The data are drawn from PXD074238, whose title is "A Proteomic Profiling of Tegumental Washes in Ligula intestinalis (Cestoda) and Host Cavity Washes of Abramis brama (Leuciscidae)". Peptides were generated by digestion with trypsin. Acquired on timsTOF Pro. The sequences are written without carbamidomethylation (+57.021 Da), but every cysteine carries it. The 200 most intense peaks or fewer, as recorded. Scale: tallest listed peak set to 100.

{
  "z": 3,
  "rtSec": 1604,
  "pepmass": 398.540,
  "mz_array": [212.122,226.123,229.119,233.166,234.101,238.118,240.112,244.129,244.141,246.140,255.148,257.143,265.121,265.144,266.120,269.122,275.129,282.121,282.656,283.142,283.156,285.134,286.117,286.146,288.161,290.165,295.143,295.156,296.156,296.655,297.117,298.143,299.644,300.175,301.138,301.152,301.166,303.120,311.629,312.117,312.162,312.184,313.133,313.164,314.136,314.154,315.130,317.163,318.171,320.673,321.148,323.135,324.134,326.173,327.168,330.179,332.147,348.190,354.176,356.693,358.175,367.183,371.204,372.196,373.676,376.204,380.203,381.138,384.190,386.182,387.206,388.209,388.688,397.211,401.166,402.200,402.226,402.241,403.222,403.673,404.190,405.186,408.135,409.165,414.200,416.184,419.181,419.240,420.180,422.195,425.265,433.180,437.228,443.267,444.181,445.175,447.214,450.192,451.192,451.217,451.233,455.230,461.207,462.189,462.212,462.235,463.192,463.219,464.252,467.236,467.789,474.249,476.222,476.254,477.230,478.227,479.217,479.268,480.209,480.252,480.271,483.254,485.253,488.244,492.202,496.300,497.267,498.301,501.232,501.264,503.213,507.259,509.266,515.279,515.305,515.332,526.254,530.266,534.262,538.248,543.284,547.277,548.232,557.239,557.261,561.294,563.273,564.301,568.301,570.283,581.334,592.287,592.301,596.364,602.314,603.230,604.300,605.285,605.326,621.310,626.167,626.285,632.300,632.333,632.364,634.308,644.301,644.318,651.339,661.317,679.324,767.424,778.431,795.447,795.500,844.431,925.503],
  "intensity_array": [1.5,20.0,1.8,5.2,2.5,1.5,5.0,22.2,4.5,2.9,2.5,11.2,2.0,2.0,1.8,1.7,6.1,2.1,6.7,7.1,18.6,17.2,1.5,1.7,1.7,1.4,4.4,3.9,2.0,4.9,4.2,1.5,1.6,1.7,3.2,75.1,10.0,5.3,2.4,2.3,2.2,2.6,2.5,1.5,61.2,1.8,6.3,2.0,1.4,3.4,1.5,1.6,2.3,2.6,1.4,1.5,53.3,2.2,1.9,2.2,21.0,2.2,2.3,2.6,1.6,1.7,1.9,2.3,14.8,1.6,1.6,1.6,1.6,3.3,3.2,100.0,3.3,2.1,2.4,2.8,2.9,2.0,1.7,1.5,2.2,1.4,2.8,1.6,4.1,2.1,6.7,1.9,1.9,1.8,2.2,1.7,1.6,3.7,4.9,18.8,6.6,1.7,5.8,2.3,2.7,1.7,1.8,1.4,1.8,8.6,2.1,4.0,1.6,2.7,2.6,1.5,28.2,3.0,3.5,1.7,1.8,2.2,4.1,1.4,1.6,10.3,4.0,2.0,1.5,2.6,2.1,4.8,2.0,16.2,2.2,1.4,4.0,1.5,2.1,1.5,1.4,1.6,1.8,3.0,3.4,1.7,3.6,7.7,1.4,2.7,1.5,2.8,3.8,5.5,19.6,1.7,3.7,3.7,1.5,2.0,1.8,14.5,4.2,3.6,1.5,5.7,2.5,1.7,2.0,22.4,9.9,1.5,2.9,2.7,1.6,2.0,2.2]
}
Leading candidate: GHHFLSITGD[Dehydrated]K (prob. 0.80)
Ions assigned: 402.200: y4+, 301.152: y3+, 314.136: b3-H2O+, 332.147: b3+, 479.217: b4+, 661.317: b6-H2O+, 244.129: y2+, 226.123: y2-H2O+, 602.314: y6+, 285.134: int(HF), 515.279: y5+, 384.190: y4-H2O+, 679.324: b6+, 564.301: a5+, 283.142: y3-H2O+, 461.207: b4-H2O+, 240.112: b4++, 296.655: b5++, 485.253: int(HFLS), 497.267: y5-H2O+, 592.301: b5+, 462.212: b4-H2O+ isotope, 422.195: int(HHF), 651.339: a6+, 288.161: y8+++, 463.219: b4-H2O+ 2nd isotope